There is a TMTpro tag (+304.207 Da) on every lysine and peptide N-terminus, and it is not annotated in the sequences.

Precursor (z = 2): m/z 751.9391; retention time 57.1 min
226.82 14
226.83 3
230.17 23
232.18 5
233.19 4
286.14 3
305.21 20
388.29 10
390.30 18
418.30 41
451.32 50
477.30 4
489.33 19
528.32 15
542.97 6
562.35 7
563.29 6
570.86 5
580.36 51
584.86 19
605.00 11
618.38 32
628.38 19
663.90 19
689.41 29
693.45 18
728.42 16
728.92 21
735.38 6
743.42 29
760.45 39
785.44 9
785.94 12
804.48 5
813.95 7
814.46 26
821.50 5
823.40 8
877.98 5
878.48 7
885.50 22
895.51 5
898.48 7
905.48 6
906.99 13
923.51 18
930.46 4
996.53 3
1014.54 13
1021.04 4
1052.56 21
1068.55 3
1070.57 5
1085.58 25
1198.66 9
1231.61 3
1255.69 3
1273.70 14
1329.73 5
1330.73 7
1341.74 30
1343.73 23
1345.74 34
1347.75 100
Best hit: LAEAAYEK
Confidence: 0.99
Molecular formula: C56[13C]14H113N11[15N]4O20
Calculated monoisotopic mass: 1501.8637 Da
Matched intensity: 46%
Bonds covered: 7 of 7
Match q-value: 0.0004
Residues the ladder does not order: none
Annotation: 451.32 [y1+ +K] | 580.36 [y2+ +E] | 743.42 [y3+ +Y] | 814.46 [y4+ +A] | 885.50 [y5+ +A] | 1014.54 [y6+ +E] | 1085.58 [y7+ +A] | 418.30 [b1+ +L] | 489.33 [b2+ +A] | 618.38 [b3+ +E] | 689.41 [b4+ +A] | 760.45 [b5+ +A] | 923.51 [b6+ +Y] | 1052.56 [b7+ +E] | 562.35 [y2-H2O+] | 996.53 [y6-H2O+] | 1068.55 [y7-NH3+] | 390.30 [a1+] | 895.51 [a6+] | 305.21 [whole tag]

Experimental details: Digest: trypsin. Acquisition instrument: Orbitrap Fusion Lumos.